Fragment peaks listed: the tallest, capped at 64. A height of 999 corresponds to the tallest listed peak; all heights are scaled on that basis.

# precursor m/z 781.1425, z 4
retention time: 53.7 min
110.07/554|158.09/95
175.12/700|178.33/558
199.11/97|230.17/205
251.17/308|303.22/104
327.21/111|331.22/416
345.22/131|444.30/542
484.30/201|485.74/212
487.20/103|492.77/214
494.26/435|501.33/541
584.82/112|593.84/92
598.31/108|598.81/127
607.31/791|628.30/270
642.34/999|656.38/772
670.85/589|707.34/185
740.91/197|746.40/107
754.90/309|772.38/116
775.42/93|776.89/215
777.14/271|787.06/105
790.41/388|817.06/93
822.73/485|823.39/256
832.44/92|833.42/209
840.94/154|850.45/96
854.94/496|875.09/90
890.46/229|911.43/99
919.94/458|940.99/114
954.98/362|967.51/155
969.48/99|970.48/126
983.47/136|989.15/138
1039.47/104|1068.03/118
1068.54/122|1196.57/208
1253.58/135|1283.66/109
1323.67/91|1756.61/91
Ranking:
1. (tmt)-TLPN(deam)GRDALDGPAAEAEPEHSFDGLRR [0.95]
Mods: a TMT 6/10/11-plex tag on the N-terminus and deamidation on N4; Monoisotopic mass: 3120.5427 Da; Precursor error: -0.6 ppm; Share of listed intensity explained: 73%; Protein match: Plectin (PLEC, Q15149); Measured neutral mass: 3120.541 Da
What each peak is:
  175.12 y1
  501.33 y4
  251.17 y4^2
  850.45 y7
  494.26 y8^2
  607.31 y10^2
  707.34 y12^2
  919.94 y17^2
  822.73 y23^3
  331.22 b1
  444.30 b2
  656.38 b4
  492.77 b7^2
  642.34 b10^2
  670.85 b11^2
  754.90 b13^2
  790.41 b14^2
  854.94 b15^2
  890.46 b16^2
  954.98 b17^2
  1068.03 b19^2
  787.06 b21^3
  158.09 y1-NH3
  484.30 y4-NH3
  746.40 y6-NH3
  832.44 y7-H2O
  970.48 y8-NH3
  485.74 y8-NH3^2
  1196.57 y10-NH3
  911.43 y17-NH3^2
  967.51 b7-NH3
  1323.67 b11-NH3
  303.22 a1
  327.21 GLR internal
  110.07 immonium H
  230.17 cleaved tag

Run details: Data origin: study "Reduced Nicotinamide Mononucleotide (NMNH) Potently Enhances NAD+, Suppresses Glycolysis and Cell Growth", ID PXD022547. Biological source: Homo sapiens. The sample: material: cultured cells. Protein cleavage by trypsin. Instrument = Orbitrap Fusion Lumos; fragmentation = HCD.